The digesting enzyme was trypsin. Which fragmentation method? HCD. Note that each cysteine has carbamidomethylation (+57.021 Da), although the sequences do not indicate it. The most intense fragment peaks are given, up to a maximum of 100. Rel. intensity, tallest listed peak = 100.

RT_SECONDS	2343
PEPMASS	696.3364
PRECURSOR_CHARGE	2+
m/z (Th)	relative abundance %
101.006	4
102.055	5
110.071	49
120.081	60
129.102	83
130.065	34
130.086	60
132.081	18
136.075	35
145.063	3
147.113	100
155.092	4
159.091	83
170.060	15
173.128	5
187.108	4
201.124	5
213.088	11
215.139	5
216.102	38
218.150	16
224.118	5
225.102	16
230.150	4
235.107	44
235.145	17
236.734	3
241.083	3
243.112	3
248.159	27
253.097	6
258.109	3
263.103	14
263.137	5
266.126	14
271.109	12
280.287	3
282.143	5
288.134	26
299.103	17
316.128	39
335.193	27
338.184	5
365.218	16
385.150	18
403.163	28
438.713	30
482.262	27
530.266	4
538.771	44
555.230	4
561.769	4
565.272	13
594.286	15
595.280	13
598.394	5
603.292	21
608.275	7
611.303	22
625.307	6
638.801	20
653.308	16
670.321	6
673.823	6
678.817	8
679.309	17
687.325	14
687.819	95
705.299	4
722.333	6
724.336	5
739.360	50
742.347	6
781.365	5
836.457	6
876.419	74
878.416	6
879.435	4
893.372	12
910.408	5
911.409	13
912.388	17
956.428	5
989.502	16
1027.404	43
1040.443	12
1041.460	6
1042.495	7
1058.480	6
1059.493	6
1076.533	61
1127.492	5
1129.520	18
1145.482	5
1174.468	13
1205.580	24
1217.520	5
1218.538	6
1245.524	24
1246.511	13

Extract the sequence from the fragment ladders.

Precursor m/z 696.3364, charge 2+, neutral mass 1390.658 Da.

y ladder (C-terminus first), start = water + proton (19.018):
y1 147.113: +128.095 = K
y2 248.159: +101.046 = T
y3 335.193: +87.034 = S
y4 482.262: +147.069 = F
y5 611.303: +129.041 = E
y6 739.360: +128.057 = Q
y7 876.419: +137.059 = H
y8 989.502: +113.083 = L/I
y9 1076.533: +87.031 = S
y10 1205.580: +129.047 = E
What remains between the final y ion and the whole peptide (MH+)? 186.09 = W

b series, reading in from the N-terminus, initial value a proton (1.007):
b2 316.128: +315.121 = perhaps E + W (order unknown)
b3 403.163: +87.035 = S
b5 653.308: +250.145 = perhaps H + L/I (order unknown)
b6 781.365: +128.057 = Q
b7 910.408: +129.043 = E

The assignment is WESLHQEFSTK, and calculation gives its mass as 1390.652 Da. Telling L from I takes more than these masses.

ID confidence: 0.99
Ions assigned: {"102.055": "imm. E", "110.071": "imm. H", "120.081": "imm. F", "129.102": "y1-H2O", "130.086": "y1-NH3", "147.113": "y1", "159.091": "imm. W", "173.128": "SL-CO internal", "201.124": "SL internal", "230.150": "y2-H2O", "235.107": "FS internal", "248.159": "y2", "258.109": "QE internal", "266.126": "HQ internal", "288.134": "a2", "316.128": "b2", "335.193": "y3", "338.184": "SLH internal", "385.150": "b3-H2O", "403.163": "b3", "438.713": "y7 2+", "482.262": "y4", "538.771": "y9 2+", "603.292": "y10 2+", "611.303": "y5", "625.307": "a5", "653.308": "b5", "687.325": "precursor-H2O 2+", "687.819": "precursor-NH3 2+", "722.333": "y6-NH3", "739.360": "y6", "781.365": "b6", "876.419": "y7", "893.372": "b7-NH3", "910.408": "b7", "989.502": "y8", "1040.443": "b8-NH3", "1076.533": "y9", "1127.492": "b9-NH3", "1205.580": "y10"}